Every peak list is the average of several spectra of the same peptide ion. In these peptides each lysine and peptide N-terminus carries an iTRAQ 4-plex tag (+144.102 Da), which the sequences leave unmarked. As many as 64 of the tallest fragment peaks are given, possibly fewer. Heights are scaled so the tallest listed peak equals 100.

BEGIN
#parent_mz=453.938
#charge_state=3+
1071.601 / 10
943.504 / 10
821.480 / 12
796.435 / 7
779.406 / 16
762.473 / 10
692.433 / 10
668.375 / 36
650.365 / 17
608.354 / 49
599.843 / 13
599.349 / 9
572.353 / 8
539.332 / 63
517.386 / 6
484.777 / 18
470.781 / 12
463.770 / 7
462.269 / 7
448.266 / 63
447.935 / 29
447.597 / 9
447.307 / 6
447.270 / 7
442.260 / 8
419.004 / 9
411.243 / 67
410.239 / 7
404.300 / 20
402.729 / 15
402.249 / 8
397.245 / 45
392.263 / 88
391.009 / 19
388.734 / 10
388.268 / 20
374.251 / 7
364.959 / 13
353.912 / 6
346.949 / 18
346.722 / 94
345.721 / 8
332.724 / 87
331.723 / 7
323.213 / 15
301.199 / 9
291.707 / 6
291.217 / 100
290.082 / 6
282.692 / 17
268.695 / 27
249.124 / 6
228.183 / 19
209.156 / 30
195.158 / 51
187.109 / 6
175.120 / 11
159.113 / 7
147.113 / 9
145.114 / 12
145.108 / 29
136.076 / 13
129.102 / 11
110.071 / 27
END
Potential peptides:
#1 KFQEFTK: 0.99
PTMs: only the fixed ones
Backbone bonds with an ion: 6 of 6
Taxon: Plasmodium falciparum
Residues whose order the peaks leave open: none
Peaks accounted for:
y1+: 291.217
y2+: 392.263
y3+: 539.332
y4+: 668.375
y5+: 796.435
y6+: 943.504
b1++: 209.156
b2++: 282.692
b3+: 692.433
b3++: 346.722
b4+: 821.480
b4++: 411.243
b5++: 484.777
y2-H2O+: 374.251
y4-H2O+: 650.365
y5-NH3+: 779.406
b4-NH3++: 402.729
parent-H2O+++: 447.935
parent-NH3+++: 448.266
FT internal: 249.124
whole tag: 145.108

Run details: Derived from Plasmodium falciparum. Ion dissociation was performed by HCD.